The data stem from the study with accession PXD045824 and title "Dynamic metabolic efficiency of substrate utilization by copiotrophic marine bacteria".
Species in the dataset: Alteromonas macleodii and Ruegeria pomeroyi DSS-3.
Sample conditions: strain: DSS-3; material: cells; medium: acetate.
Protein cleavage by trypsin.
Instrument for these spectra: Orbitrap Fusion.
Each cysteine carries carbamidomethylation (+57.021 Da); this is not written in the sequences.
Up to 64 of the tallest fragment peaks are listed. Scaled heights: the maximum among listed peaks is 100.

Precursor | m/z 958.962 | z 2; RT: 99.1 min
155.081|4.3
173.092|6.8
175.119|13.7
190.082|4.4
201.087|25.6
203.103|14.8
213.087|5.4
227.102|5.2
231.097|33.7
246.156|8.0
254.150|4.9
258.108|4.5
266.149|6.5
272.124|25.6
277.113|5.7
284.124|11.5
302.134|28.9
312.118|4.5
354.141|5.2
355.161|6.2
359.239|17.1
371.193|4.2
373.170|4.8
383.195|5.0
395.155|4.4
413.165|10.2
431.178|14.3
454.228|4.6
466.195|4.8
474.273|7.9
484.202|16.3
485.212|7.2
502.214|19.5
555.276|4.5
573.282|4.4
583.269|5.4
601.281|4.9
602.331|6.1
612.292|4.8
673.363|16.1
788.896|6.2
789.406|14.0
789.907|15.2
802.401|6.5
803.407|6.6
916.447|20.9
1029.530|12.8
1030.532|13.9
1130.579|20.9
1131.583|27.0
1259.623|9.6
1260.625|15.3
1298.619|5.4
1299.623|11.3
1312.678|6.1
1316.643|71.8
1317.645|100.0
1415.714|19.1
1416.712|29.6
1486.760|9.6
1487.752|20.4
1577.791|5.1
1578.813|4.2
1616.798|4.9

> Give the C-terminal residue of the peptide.
Arginine [R].

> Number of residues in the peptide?
The peptide is 18 residues long.

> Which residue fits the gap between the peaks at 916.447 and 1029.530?
gap=113.083; residue=leucine or isoleucine (L/I); residue mass=113.084

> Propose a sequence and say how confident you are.
TEAEAVGETLNEAQDLAR
Assignment confidence: 99%

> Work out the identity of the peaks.
internal EA-CO 173.092
y1 175.119
internal EA 201.087
a2 203.103
b2-H2O 213.087
b2 231.097
y2 246.156
internal AEA 272.124
b3-H2O 284.124
b3 302.134
y3 359.239
internal AEAV 371.193
b4-H2O 413.165
b4 431.178
b5-H2O 484.202
b5 502.214
b6-H2O 583.269
b6 601.281
y5 602.331
y6 673.363
y7 802.401
y7 iso1 803.407
y8 916.447
y9 1029.530
y9 iso1 1030.532
y10 1130.579
y10 iso1 1131.583
y11 1259.623
y12-NH3 1299.623
y12 1316.643
y12 iso1 1317.645
y13 1415.714
y13 iso1 1416.712
y14 1486.760

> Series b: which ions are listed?
b2, b3, b4, b5 and b6.